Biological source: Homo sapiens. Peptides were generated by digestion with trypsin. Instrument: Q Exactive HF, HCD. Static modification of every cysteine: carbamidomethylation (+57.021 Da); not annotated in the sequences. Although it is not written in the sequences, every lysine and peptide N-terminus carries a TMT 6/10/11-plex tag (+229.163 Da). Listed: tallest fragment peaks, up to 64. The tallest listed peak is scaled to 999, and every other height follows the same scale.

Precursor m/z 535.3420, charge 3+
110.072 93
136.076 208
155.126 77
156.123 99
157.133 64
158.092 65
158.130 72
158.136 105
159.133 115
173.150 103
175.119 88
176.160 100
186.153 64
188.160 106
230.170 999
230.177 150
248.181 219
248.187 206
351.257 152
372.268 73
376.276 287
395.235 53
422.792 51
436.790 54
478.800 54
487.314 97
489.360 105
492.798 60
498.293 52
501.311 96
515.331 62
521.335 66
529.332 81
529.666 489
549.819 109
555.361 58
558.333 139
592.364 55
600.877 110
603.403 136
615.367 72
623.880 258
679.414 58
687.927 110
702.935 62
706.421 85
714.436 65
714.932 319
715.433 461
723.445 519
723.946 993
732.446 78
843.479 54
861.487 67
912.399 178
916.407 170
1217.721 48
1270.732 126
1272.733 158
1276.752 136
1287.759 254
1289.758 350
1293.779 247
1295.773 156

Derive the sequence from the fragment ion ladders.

At charge 3+, a precursor m/z of 535.3420 gives a neutral mass of 1603.004 Da.

Series: y; read from: C-terminus; start: water plus a proton (19.018):
y1 376.276: +357.258 = K(+229.16)
y2 489.360: +113.084 = L/I
y3 603.403: +114.043 = N
y4 732.446: +129.043 = E
y5 861.487: +129.041 = E
End of the y ladder to MH+: 742.52 = tentatively K(+229.16) + R, after taking off the terminal +229.16, order unknown

Partial sequence: [742.52]EENLK. Any L could be I.

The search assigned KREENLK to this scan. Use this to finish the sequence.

- [TMT6plex]-K[TMT6plex]R: calculated 742.522, observed 742.52
Total: 1603.003 Da calculated, 1603.004 Da from the precursor.

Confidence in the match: 98%
Fragment ions:
m/z 376.276: y1+ +K
m/z 489.360: y2+ +L
m/z 603.403: y3+ +N
m/z 732.446: y4+ +E
m/z 861.487: y5+ +E
m/z 372.268: b2++ +KR
m/z 436.790: b3++ +E
m/z 501.311: b4++ +E
m/z 558.333: b5++ +N
m/z 714.436: y4-H2O+
m/z 843.479: y5-H2O+
m/z 492.798: b4-NH3++
m/z 549.819: b5-NH3++
m/z 529.666: parent-NH3+++
m/z 230.170: intact tag